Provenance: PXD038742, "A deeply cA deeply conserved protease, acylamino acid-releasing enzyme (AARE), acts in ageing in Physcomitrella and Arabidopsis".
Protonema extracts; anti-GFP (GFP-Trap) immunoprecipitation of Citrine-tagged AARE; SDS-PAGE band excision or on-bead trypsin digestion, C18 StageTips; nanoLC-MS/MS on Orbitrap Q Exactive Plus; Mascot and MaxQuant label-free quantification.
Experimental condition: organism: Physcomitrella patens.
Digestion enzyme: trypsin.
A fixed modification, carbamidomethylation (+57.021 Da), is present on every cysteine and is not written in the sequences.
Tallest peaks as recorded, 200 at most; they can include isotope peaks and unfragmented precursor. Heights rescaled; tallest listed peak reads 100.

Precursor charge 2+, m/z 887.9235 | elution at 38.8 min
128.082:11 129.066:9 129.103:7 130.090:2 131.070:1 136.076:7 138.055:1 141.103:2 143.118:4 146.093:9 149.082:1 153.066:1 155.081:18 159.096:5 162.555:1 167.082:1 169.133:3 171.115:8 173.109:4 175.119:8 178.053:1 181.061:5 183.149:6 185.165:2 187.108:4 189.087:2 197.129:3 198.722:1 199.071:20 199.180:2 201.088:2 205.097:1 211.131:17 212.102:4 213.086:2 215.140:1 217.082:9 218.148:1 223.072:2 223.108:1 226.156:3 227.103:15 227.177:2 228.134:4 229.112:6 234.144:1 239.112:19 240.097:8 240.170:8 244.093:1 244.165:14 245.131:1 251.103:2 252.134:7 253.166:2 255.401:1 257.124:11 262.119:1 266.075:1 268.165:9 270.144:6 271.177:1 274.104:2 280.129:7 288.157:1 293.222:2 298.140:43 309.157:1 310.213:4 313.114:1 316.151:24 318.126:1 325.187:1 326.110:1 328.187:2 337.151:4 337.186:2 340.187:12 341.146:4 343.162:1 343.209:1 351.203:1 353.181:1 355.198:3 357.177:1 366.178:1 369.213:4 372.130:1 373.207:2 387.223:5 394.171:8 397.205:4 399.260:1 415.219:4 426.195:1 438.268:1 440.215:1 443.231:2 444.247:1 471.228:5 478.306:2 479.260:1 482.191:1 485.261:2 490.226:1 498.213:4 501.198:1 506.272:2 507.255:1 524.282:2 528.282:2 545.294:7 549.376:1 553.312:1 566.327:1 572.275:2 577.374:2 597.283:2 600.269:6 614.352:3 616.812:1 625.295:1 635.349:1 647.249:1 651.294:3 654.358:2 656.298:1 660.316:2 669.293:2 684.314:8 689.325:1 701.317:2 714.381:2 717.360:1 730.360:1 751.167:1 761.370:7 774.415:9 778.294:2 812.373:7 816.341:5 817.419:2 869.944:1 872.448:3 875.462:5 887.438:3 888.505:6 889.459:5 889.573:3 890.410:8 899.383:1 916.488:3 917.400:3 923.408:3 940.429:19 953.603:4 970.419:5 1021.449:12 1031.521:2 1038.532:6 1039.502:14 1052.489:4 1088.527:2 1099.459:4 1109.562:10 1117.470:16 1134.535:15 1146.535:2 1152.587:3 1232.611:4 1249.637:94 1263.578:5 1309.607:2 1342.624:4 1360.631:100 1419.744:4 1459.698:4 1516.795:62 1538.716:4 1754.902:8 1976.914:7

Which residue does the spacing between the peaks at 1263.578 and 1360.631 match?
Difference 97.053, in line with proline (P) (residue mass 97.053).

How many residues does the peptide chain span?
It contains 16 residues.

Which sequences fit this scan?
ESVVPELMETDTAEPK
Certainty: 0.99

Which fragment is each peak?
244.165 is y2, 373.207 is y3, 444.247 is y4, 545.294 is y5, 660.316 is y6, 761.370 is y7, 890.410 is y8, 1021.449 is y9, 1134.535 is y10, 1263.578 is y11, 1360.631 is y12, 1459.698 is y13, 730.360 is y13^2, 217.082 is b2, 316.151 is b3, 415.219 is b4, 129.103 is y1-H2O, 226.156 is y2-H2O, 355.198 is y3-H2O, 1342.624 is y12-H2O, 199.071 is b2-H2O, 298.140 is b3-H2O, 397.205 is b4-H2O, 189.087 is a2, 288.157 is a3, 387.223 is a4, 340.187 is internal PEL, 471.228 is internal PELM, 600.269 is internal PELME, 701.317 is internal PELMET
Probable second peptide in the scan: QQPGLPLVQQSVYCR, charge 2, m/z 886.96; its peaks: 175.119 is y1, 257.124 is b2, 498.213 is y3, 524.282 is b5, 597.283 is y4, 684.314 is y5, 812.373 is y6, 940.429 is y7, 1039.502 is y8, 1152.587 is y9, 1249.637 is y10, 1419.744 is y12, 1516.795 is y13